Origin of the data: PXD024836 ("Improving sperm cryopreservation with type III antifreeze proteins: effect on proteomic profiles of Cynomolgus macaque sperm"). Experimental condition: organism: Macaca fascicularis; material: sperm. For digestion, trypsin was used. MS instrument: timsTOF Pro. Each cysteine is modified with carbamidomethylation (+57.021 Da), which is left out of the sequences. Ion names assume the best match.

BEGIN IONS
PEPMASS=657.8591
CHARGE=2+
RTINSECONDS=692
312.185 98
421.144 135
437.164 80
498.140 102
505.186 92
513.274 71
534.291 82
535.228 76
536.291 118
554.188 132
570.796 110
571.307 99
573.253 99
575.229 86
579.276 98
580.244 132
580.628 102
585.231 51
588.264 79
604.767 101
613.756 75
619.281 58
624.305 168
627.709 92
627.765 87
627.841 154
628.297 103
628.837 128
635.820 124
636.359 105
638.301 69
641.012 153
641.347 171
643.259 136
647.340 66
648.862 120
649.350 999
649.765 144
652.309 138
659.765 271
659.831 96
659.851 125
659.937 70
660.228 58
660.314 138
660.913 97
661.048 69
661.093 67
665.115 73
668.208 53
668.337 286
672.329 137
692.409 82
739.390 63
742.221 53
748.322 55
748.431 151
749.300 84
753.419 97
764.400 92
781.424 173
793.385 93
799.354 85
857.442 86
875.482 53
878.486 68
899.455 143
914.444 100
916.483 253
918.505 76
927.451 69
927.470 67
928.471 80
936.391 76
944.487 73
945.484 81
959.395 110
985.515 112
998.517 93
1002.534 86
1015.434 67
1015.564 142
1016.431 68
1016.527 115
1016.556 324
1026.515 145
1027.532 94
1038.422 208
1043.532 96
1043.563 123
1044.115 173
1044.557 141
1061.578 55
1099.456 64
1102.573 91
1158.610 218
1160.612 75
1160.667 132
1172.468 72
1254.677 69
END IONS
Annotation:
534.291	y4
748.431	y6 +TL
1158.610	y10
668.337	b6
781.424	b7 +L
944.487	b8 +Y
1043.563	b9 +V
570.796	b10^2+ +P
571.307	y10-NH3^2+
764.400	b7-NH3
927.470	b8-NH3
1026.515	b9-NH3
513.274	b9-H2O^2+
1015.564	a9
648.862	precursor-H2O^2+
649.350	precursor-NH3^2+
945.484	b8 iso1
Assignment: RGPQQTLYVPR, 99%
Chemical formula: C58H95N19O16 | Monoisotopic mass: 1313.7204 Da | Precursor mass error: -12.7 ppm | Matched intensity: 26%